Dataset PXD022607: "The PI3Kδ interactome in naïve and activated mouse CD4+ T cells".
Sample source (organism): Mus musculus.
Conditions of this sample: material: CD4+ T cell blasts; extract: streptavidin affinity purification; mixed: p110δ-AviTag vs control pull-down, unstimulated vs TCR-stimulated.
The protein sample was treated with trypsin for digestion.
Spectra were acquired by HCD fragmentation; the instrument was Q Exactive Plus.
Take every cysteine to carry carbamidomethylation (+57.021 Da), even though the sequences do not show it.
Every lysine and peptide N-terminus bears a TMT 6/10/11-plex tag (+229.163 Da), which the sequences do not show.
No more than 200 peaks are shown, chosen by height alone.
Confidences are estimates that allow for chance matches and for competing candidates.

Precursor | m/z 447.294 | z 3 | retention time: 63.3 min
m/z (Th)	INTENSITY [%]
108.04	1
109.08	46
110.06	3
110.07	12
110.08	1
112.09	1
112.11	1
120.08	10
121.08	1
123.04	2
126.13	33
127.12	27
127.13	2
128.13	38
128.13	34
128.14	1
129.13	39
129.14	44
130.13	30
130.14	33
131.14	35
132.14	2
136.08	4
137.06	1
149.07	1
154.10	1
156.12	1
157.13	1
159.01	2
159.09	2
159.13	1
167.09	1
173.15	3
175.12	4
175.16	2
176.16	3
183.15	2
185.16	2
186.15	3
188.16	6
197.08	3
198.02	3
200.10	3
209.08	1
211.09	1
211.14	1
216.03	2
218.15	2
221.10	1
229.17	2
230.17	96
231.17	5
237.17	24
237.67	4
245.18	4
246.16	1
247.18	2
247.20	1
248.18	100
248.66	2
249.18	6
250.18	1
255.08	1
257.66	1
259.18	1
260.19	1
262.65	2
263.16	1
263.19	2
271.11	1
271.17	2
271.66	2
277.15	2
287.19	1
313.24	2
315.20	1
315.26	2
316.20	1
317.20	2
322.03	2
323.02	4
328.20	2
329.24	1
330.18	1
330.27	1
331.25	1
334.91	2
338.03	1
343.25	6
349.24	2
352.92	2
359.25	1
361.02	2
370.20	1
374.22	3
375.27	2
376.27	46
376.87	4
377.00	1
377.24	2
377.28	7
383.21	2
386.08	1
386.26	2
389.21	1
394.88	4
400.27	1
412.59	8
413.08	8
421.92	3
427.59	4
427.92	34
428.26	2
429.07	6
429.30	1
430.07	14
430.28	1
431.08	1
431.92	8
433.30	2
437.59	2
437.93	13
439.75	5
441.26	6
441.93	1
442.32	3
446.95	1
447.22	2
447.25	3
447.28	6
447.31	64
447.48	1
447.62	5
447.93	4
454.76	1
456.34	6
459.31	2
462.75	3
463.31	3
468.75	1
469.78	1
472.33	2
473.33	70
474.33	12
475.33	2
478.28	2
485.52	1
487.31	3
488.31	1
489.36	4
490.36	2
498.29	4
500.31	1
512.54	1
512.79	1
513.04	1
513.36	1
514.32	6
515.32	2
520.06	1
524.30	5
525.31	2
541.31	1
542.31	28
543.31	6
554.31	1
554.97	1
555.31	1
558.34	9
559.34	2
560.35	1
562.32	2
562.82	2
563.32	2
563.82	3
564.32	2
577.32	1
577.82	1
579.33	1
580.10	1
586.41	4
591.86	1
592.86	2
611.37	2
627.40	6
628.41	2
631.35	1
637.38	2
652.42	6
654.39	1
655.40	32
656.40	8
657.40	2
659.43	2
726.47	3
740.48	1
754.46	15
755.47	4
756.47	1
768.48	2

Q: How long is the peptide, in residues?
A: Length: 9 residues.

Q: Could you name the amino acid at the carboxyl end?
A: Lysine (K).

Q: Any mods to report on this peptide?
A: The answer is no.

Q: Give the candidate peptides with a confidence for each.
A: GSLAPLVPK (99%)

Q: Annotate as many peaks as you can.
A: 126.13: reporter ion | 127.12: reporter ion | 127.13: reporter ion | 128.13: reporter ion | 128.13: reporter ion | 128.14: reporter ion | 129.13: reporter ion | 129.14: reporter ion | 130.13: reporter ion | 130.14: reporter ion | 131.14: reporter ion | 132.14: reporter ion isotope | 230.17: cleaved tag | 231.17: cleaved tag isotope | 237.17: y2 2+ | 237.67: y2 2+ isotope | 287.19: b1 | 359.25: y1-NH3 | 374.22: b2 | 376.27: y1 | 459.31: a3 | 473.33: y2 | 474.33: y2 isotope | 475.33: y2 2nd isotope | 487.31: b3 | 488.31: b3 isotope | 558.34: b4 | 559.34: b4 isotope | 560.35: b4 2nd isotope | 627.40: a5 | 628.41: a5 isotope | 637.38: b5-H2O | 655.40: b5 | 656.40: b5 isotope | 657.40: b5 2nd isotope | 740.48: a6 | 768.48: b6

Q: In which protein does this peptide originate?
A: Serine/threonine-protein kinase Nek3 (Nek3, Q9R0A5), residues 253 to 261.